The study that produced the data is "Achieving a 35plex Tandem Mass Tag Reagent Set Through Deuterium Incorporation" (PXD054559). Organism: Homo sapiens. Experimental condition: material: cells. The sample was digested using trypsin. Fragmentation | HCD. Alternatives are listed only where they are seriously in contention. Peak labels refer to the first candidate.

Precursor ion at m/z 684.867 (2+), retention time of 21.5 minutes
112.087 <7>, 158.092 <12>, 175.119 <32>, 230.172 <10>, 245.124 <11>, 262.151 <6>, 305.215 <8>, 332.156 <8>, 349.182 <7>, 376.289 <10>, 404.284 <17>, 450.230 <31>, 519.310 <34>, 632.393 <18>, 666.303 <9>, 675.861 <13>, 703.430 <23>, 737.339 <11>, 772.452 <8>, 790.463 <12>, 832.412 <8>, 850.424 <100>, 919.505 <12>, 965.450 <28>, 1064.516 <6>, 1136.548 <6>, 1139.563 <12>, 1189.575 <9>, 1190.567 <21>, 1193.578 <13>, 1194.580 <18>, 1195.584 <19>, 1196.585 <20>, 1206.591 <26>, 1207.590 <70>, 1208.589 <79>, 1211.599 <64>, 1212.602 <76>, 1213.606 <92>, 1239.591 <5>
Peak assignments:
y1 +R 175.119
y2 +S 262.151
y3 +S 349.182
y4 +T 450.230
y6 +SE 666.303
y7 +A 737.339
y8 +L 850.424
y9 +D 965.450
b1 +[TMTpro]-V 404.284
b2 +D 519.310
b3 +L 632.393
b4 +A 703.430
b5 +S 790.463
b6 +E 919.505
y1-17 158.092
y2-17 245.124
y3-17 332.156
y8-18 832.412
b5-18 772.452
a1 376.289
precursor-18^2 675.861
R-17 immonium 112.087
intact tag 305.215
Best hit: [TMTpro]-VDLASETSSR (99%)
Mods: a TMTpro tag on the N-terminus
Molecular formula: C50[13C]7H98N14[15N]2O22
Calculated monoisotopic mass: 1367.7217 Da
Bond coverage: 9 of 9
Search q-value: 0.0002
Source protein: RNA-binding protein 34 (RBM34, P42696)
Protein's organism: Homo sapiens
Precursor neutral mass: 1367.719 Da